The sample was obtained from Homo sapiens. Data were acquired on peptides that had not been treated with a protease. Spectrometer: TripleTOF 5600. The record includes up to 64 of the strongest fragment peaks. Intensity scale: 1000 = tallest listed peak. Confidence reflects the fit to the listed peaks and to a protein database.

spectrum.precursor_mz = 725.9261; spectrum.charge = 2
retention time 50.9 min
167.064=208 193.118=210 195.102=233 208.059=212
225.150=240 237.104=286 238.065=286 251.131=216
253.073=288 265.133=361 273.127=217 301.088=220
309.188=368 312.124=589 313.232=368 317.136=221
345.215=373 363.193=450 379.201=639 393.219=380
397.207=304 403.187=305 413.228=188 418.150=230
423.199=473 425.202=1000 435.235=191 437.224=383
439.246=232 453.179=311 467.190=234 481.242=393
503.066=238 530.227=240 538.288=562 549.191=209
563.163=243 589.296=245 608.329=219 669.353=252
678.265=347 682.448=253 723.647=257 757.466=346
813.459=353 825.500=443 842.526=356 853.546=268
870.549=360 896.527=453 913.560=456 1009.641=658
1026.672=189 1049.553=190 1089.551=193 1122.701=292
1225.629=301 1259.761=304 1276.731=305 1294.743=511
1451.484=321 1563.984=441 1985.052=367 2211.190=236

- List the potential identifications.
  [Gln->pyro-Glu]-QAELLAVIERLGR (prob. 0.99)

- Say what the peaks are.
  {"312.124": "b3", "345.215": "y3", "397.207": "a4", "425.202": "b4", "538.288": "b5", "825.500": "y7-NH3", "842.526": "y7", "896.527": "y8-NH3", "913.560": "y8", "1009.641": "y9-NH3", "1026.672": "y9", "1122.701": "y10-NH3", "1276.731": "b12"}